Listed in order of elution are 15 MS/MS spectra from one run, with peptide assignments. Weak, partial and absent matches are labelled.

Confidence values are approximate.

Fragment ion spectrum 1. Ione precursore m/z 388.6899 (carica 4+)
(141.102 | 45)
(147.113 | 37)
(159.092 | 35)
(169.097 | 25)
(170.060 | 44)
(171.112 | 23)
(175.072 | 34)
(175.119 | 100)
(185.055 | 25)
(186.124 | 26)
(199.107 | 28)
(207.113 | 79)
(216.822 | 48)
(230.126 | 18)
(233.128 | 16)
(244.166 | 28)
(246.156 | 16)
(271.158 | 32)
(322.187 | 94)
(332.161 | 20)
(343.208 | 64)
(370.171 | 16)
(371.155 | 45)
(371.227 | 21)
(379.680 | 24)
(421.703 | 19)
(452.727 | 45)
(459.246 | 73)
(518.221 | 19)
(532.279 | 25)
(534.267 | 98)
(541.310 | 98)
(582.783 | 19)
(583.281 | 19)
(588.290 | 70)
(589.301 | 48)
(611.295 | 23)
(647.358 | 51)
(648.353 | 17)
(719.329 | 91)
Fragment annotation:
* 175.119 = y1 +R
* 322.187 = y2 +F
* 459.246 = y3 +H
* 230.126 = y3++
* 588.290 = y4 +E
* 719.329 = y5 +M
* 452.727 = y6++ +K(cam)
* 582.783 = y8++ +PY
* 611.295 = y9++ +G
* 370.171 = b4-H2O
* 371.155 = b4-NH3
* 583.281 = y8++ iso1
Peptide candidates:
- KDSGPYK(cam)MEHFR (70%)
- (cam)-KDSGPYKMEHFR (15%)
- something unlisted (15%)
Positional isomers that this scan does not fully resolve.
Species: Bos taurus | Neutral mass: 1550.730 Da

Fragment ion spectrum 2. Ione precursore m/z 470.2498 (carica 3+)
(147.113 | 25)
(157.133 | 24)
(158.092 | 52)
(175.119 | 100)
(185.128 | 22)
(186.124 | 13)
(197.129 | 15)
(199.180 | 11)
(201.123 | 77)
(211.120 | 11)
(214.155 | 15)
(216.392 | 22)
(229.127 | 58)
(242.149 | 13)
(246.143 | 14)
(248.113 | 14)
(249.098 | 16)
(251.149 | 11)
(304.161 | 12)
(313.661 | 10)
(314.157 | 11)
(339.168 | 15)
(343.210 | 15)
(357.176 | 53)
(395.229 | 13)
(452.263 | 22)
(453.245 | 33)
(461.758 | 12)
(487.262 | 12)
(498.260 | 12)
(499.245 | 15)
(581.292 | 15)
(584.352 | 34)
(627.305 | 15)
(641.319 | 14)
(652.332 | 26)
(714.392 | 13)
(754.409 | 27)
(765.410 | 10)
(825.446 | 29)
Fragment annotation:
* 147.113 = y1 +K
* 395.229 = y3 +TF
* 581.292 = y5 +AD
* 652.332 = y6 +A
* 765.410 = y7 +L
* 248.113 = b2-H2O
* 249.098 = b2-NH3
* 498.260 = b4-H2O
* 499.245 = b4-NH3
* 627.305 = b5-NH3
* 313.661 = b5-H2O++
* 314.157 = b5-NH3++
Peptide candidates:
- QHLHQLAADTFK (90%)
Molecular formula: C63H97N19O18 | Theoretical neutral mass: 1407.7259 Da | Precursor error: +1.2 ppm | Explained intensity: 20% | Backbone bonds with an ion: 5 of 11 | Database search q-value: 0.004 | Neutral mass: 1407.728 Da

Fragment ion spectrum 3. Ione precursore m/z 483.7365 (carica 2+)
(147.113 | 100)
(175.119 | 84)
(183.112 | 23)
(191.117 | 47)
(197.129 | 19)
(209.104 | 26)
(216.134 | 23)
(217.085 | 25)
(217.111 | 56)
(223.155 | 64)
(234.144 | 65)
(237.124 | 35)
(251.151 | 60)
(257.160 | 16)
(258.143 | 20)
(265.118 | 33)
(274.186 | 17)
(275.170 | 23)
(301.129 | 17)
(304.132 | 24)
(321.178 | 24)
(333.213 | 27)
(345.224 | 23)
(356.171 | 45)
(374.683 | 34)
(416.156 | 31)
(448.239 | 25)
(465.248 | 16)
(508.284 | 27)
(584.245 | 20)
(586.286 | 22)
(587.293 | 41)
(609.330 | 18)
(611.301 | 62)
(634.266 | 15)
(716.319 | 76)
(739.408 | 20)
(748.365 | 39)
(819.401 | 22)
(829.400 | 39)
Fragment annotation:
* 147.113 = y1 +K
* 234.144 = y2 +S
* 333.213 = y3 +V
* 448.239 = y4 +D
* 611.301 = y5 +Y
* 748.365 = y6 +H
* 374.683 = y6++
* 819.401 = y7 +A
* 356.171 = b3 +FAH
* 634.266 = b5 +YD
* 216.134 = y2-H2O
* 191.117 = a2
* 416.156 = internal HYD
Peptide candidates:
- FAHYDVSK (99%)
Molecular formula: C45H63N11O13 | Theoretical neutral mass: 965.4607 Da | Precursor error: -2.3 ppm | Explained intensity: 38% | Backbone bonds with an ion: 7 of 7 | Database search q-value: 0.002 | Species: Bos taurus | Neutral mass: 965.458 Da

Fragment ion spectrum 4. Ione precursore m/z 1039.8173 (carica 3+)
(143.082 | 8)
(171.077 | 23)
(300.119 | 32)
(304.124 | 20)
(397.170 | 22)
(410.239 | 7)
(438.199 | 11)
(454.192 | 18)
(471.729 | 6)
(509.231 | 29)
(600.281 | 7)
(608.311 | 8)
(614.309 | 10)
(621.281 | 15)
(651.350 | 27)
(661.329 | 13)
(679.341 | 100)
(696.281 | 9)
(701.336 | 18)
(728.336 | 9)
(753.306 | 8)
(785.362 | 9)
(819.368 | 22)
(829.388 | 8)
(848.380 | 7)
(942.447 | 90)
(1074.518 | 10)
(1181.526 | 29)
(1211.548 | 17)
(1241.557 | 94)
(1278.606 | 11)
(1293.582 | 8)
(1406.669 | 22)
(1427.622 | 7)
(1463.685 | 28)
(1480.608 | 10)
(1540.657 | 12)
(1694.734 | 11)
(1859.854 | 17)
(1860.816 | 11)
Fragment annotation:
* 1181.526 = y24++
* 942.447 = b9
* 471.729 = b9++
* 1293.582 = b27++
* 438.199 = y7-NH3++
Peptide candidates:
- NLSGEPRTSQGSPQPSGSGGSGTPPHQPEER via the M+2 peak (35%)
- PPGPTPADAEAC(cam)PAWERGAWPEGAERSPR via the M+2 peak (5%)
- something unlisted (60%)
The evidence is split between these peptides.
Neutral mass: 3116.430 Da (M+2 peak)

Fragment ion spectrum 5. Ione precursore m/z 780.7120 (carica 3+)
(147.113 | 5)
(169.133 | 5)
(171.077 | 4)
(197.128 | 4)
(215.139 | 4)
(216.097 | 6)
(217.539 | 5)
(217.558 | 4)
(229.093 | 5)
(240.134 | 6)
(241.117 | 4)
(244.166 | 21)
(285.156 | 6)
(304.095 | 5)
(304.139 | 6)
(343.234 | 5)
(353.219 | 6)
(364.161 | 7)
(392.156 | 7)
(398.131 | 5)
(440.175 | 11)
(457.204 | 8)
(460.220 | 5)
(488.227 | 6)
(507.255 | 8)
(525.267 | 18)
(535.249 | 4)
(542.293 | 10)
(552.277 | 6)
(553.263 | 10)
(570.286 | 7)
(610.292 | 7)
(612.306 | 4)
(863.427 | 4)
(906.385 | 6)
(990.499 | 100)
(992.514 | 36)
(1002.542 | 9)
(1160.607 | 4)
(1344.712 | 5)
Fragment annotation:
* 147.113 = y1 +K
* 244.166 = y2 +P
* 343.234 = y3 +V
* 1002.542 = y10
* 229.093 = b3 +GGN
* 392.156 = b4 +Y
* 364.161 = a4
Peptide candidates:
- GGNYIQASGSDSAQGSDVSLTVPK via the M+2 peak (90%)
Molecular formula: C97H156N28O39 | Theoretical neutral mass: 2337.1084 Da | Explained intensity: 15% | Backbone bonds with an ion: 6 of 23 | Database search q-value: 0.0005 | Neutral mass: 2339.114 Da (M+2 peak)

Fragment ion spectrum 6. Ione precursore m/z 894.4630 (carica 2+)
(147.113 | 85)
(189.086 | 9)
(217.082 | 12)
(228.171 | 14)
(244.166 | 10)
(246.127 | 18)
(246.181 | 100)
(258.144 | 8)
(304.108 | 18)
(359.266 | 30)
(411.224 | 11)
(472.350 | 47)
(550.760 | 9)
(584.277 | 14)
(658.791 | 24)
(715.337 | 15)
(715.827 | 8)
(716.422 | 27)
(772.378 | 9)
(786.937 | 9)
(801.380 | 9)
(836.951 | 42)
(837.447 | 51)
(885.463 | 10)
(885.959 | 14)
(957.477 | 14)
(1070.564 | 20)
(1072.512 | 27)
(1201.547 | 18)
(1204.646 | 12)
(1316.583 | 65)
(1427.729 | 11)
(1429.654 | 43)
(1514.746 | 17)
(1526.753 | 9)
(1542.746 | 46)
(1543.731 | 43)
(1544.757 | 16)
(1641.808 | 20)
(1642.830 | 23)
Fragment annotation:
* 147.113 = y1 +K
* 246.181 = y2 +V
* 359.266 = y3 +L
* 472.350 = y4 +L
* 716.422 = y6 +ED
* 1204.646 = y10
* 836.951 = y14++
* 217.082 = b2 +DT
* 584.277 = b5 +PNR
* 957.477 = b8 +PYL
* 1072.512 = b9 +D
* 1201.547 = b10 +E
* 1316.583 = b11 +D
* 658.791 = b11++
* 1429.654 = b12 +L
* 715.337 = b12++
* 1542.746 = b13 +L
* 1641.808 = b14 +V
* 228.171 = y2-H2O
* 189.086 = a2
* 1514.746 = a13
* 885.463 = parent-H2O++
* 885.959 = parent-NH3++
* 837.447 = y14++ iso1
Peptide candidates:
- DTPNRPYLDEDLLVK (99%)
Molecular formula: C79H126N20O27 | Theoretical neutral mass: 1786.9101 Da | Precursor error: +0.7 ppm | Explained intensity: 77% | Backbone bonds with an ion: 10 of 14 | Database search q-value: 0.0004 | Species: Bos taurus | Neutral mass: 1786.911 Da

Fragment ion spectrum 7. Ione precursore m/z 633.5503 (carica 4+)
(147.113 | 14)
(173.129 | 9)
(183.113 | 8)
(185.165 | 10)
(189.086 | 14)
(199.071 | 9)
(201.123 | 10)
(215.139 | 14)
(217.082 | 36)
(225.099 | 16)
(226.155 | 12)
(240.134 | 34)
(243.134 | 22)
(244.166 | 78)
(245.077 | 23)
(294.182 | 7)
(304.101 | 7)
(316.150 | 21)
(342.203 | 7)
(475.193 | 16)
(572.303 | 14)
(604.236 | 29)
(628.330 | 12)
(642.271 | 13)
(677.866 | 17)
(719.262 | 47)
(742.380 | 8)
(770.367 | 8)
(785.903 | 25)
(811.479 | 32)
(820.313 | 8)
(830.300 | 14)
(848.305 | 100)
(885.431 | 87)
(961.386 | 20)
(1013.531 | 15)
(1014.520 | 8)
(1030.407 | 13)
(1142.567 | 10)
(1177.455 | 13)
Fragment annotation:
* 147.113 = y1 +K
* 244.166 = y2 +P
* 572.303 = y5 +QAE
* 885.431 = y8 +PTD
* 1013.531 = y9 +K
* 1142.567 = y10 +E
* 628.330 = y11++ +L
* 677.866 = y12++ +V
* 742.380 = y13++ +E
* 785.903 = y14++ +S
* 225.099 = b2 +HS
* 475.193 = b4 +SY
* 604.236 = b5 +E
* 719.262 = b6 +D
* 848.305 = b7 +E
* 961.386 = b8 +L
* 1177.455 = b10 +SE
* 226.155 = y2-H2O
* 770.367 = y7-H2O
* 830.300 = b7-H2O
* 1030.407 = b9-H2O
* 820.313 = a7
* 173.129 = internal LS-CO
* 183.113 = internal LS-H2O
* 189.086 = internal SE-CO
* 199.071 = internal SE-H2O
* 201.123 = internal LS
* 215.139 = internal EL-CO
* 217.082 = internal SE
* 243.134 = internal EL
* 245.077 = internal ED
* 316.150 = internal SEV
* 342.203 = internal EVL
* 642.271 = internal PTDQAE
Peptide candidates:
- HSSYEDELSEVLEKPTDQAEPK (75%)
- something unlisted (25%)
Neutral mass: 2530.172 Da

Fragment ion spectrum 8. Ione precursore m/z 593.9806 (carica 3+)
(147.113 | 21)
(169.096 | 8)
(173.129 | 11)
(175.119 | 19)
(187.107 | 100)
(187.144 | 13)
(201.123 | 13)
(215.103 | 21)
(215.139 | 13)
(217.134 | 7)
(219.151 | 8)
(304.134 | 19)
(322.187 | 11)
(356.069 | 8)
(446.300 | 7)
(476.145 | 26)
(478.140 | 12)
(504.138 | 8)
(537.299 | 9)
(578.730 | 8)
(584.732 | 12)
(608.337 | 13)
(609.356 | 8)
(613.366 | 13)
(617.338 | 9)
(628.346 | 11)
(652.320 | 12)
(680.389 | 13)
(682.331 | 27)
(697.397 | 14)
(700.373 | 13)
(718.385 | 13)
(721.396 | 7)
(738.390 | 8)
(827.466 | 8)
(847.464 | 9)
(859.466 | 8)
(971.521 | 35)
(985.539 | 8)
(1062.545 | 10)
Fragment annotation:
* 147.113 = y1 +K
* 537.299 = y4 +NLY
* 608.337 = y5 +A
* 1062.545 = y9
* 617.338 = b5
* 718.385 = b6 +T
* 700.373 = b6-H2O
Peptide candidates:
- PSRYITPDELANLYK (90%)
Molecular formula: C81H126N20O25 | Theoretical neutral mass: 1778.9203 Da | Precursor error: -0.2 ppm | Explained intensity: 15% | Backbone bonds with an ion: 5 of 14 | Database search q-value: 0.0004 | Species: Bos taurus | Neutral mass: 1778.920 Da

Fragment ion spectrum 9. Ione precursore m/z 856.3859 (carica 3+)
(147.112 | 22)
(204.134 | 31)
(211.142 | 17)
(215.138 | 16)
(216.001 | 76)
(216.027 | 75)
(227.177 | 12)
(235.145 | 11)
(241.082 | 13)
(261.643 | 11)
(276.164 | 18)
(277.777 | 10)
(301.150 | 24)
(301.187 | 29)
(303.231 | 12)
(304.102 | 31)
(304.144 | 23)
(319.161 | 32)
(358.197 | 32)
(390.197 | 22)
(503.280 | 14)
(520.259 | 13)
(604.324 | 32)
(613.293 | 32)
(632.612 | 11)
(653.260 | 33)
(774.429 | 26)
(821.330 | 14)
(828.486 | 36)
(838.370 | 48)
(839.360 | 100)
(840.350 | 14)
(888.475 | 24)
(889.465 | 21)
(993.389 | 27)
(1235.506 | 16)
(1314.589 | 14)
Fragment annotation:
* 147.112 = y1 +K
* 390.197 = y3 +NE
* 503.280 = y4 +L
* 604.324 = y5 +T
* 774.429 = y7 +GL
* 888.475 = y8 +N
* 301.150 = b2 +(cam)-KD
* 993.389 = b8
* 1235.506 = b10 +LE
* 840.350 = b14++
Peptide candidates:
- (cam)-KDPMDDSFLEGEEENGLTLNEK (25%)
- K(cam)DPMDDSFLEGEEENGLTLNEK (10%)
- something unlisted (65%)
Positional isomers that this scan does not fully resolve.
Neutral mass: 2566.136 Da

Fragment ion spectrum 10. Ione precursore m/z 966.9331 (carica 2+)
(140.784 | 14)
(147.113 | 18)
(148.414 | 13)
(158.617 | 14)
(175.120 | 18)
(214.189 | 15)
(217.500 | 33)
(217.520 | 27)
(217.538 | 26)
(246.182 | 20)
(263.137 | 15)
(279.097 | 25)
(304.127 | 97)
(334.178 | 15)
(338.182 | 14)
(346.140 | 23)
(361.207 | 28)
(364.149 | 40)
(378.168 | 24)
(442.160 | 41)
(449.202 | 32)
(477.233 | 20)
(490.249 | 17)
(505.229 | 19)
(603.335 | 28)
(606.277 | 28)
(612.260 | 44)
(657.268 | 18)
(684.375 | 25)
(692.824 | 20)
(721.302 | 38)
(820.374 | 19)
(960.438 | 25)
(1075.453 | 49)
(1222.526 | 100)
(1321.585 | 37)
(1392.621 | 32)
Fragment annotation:
* 175.120 = y1 +R
* 960.438 = y9
* 1075.453 = y10 +N(deam)
* 1222.526 = y11 +F
* 1321.585 = y12 +V
* 1392.621 = y13 +A
* 279.097 = b2 +YD
* 442.160 = b3 +Y
* 612.260 = b5 +VA
* 449.202 = internal DYVA
Peptide candidates:
- YDYVAVFN(deam)GGEINDAER (98%)
Molecular formula: C85H121N21O31 | Theoretical neutral mass: 1931.8537 Da | Precursor error: -1.1 ppm | Explained intensity: 38% | Backbone bonds with an ion: 8 of 16 | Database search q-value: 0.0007 | Species: Bos taurus | Neutral mass: 1931.852 Da

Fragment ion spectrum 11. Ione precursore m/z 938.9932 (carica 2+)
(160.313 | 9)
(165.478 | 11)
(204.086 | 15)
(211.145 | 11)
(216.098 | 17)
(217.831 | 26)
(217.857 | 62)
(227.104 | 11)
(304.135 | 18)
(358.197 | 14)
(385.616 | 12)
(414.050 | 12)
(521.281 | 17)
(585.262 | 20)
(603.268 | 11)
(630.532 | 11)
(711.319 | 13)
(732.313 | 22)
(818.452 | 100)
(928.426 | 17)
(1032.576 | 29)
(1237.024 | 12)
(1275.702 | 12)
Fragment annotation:
* 521.281 = y4
* 818.452 = y7 +PVT
* 1032.576 = y9 +TI
* 216.098 = b2 +(cam)-SA
* 603.268 = b6
* 732.313 = b7 +E
* 585.262 = b6-H2O
* 928.426 = b9-H2O
* 211.145 = internal IP
Peptide candidates:
- (cam)-SATQSAEITIPVTFQAR (35%)
- something unlisted (65%)
Neutral mass: 1875.972 Da

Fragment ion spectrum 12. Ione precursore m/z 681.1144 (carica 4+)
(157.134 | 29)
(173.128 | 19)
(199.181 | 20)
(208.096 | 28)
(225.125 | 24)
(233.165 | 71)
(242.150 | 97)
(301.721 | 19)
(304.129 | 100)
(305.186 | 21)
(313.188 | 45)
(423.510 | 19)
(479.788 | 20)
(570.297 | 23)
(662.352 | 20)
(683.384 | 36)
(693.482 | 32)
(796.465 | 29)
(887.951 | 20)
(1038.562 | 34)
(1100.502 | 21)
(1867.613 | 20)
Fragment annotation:
* 570.297 = y5
* 683.384 = y6 +L
* 796.465 = y7 +L
* 1038.562 = y9 +NQ
* 242.150 = b2 +LQ
* 313.188 = b3 +A
* 225.125 = b2-NH3
Peptide candidates:
- LQALTGDEGRVSVENINQLLQSAHK via the M+1 peak (90%)
Molecular formula: C115H194N36O40 | Theoretical neutral mass: 2719.4253 Da | Explained intensity: 38% | Backbone bonds with an ion: 6 of 24 | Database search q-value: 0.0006 | Species: Bos taurus | Neutral mass: 2720.428 Da (M+1 peak)

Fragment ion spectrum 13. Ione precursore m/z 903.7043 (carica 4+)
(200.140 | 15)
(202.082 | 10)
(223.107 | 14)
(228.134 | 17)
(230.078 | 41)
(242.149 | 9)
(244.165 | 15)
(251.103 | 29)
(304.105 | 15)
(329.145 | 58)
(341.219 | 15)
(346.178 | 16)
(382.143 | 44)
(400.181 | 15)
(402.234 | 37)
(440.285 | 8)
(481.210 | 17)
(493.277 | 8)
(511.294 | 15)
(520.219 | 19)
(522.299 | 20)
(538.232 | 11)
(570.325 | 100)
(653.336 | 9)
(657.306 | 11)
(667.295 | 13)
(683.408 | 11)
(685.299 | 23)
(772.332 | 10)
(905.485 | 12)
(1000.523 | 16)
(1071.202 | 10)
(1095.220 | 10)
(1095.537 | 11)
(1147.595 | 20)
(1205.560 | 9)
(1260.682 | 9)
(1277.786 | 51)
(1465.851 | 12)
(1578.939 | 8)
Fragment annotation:
* 1071.202 = y28+++
* 230.078 = b2 +ND
* 329.145 = b3 +V
* 400.181 = b4 +A
* 202.082 = a2
Peptide candidates:
- NDVAPTLMSVPQYRPRPANPDEIGNFIDENLK via the M+1 peak (40%)
- something unlisted (60%)
Neutral mass: 3610.788 Da (M+1 peak)

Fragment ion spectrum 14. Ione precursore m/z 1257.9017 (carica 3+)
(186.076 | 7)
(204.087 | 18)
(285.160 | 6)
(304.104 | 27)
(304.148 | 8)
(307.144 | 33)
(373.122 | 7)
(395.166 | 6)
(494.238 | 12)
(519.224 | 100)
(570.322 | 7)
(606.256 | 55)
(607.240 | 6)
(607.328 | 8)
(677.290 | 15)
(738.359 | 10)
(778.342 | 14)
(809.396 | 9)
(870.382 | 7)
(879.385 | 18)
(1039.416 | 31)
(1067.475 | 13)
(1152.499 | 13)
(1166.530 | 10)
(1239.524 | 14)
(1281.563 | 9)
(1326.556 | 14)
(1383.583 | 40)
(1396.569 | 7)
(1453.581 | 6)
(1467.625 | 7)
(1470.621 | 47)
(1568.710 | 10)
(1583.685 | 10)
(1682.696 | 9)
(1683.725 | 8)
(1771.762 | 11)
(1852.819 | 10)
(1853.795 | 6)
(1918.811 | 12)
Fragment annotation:
* 307.144 = y2 +C(cam)K
* 519.224 = y4 +PD
* 606.256 = y5 +S
* 677.290 = y6 +A
* 778.342 = y7 +T
* 879.385 = y8 +T
* 1039.416 = y9 +C(cam)
* 1152.499 = y10 +I
* 1239.524 = y11 +S
* 1326.556 = y12 +S
* 1383.583 = y13 +G
* 1470.621 = y14 +S
* 1583.685 = y15 +L
* 1771.762 = y17 +ST
* 395.166 = b3 +EQH
* 494.238 = b4 +V
* 607.328 = b5 +L
* 738.359 = b6 +M
* 809.396 = b7 +A
* 1067.475 = b9 +EE
* 1166.530 = b10 +V
* 1281.563 = b11 +D
* 1467.625 = b13 +DA
* 1568.710 = b14 +T
* 870.382 = b16++ +NG
* 1852.819 = b17 +L
* 1453.581 = y14-NH3
Peptide candidates:
- EQHVLMAEEVDDATNGLFSTLSGSSIC(cam)TTASPDC(cam)K via the M+1 peak (98%)
Molecular formula: C155H248N42O61S3 | Theoretical neutral mass: 3769.6757 Da | Explained intensity: 81% | Backbone bonds with an ion: 26 of 34 | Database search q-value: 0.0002 | Species: Bos taurus | Neutral mass: 3770.683 Da (M+1 peak)

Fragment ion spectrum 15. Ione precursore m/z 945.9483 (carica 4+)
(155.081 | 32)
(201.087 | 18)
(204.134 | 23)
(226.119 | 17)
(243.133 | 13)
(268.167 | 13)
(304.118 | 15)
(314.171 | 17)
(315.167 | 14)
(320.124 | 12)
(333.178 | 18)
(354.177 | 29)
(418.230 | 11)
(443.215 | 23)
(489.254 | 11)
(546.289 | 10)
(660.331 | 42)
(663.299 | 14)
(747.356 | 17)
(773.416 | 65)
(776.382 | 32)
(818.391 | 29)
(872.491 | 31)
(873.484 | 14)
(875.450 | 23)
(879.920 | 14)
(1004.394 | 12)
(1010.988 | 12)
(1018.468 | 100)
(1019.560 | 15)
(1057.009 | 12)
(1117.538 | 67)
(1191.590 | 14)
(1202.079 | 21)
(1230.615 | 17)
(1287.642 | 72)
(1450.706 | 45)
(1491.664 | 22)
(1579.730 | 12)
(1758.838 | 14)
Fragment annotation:
* 204.134 = y2 +GK
* 333.178 = y3 +E
* 546.289 = y5 +NV
* 660.331 = y6 +N
* 773.416 = y7 +I
* 872.491 = y8 +V
* 1019.560 = y9 +F
* 1191.590 = y11 +GD
* 155.081 = b2 +GP
* 268.167 = b3 +L
* 1758.838 = b17
* 879.920 = b17++
* 315.167 = y3-H2O
* 320.124 = internal GDF
* 354.177 = internal PQQ
Peptide candidates:
- GPLPGVEFVLEHD(-h2o)GEEAPQQFSEDGDFVINNVEGK (10%)
- GPLPGVE(-h2o)FVLEHDGEEAPQQFSEDGDFVINNVEGK (5%)
- GPLPGVEFVLE(-h2o)HDGEEAPQQFSEDGDFVINNVEGK (5%)
- GPLPGVEFVLEHDGE(-h2o)EAPQQFSEDGDFVINNVEGK (5%)
- something unlisted (75%)
Positional isomers that this scan does not fully resolve.
Neutral mass: 3779.764 Da

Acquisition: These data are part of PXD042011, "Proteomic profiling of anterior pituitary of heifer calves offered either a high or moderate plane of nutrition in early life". The origin of the sample is Bos taurus. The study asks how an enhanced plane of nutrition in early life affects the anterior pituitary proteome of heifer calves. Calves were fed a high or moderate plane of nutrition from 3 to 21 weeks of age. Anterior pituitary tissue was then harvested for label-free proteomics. Proteolysis: trypsin. Setup: Q Exactive HF, HCD.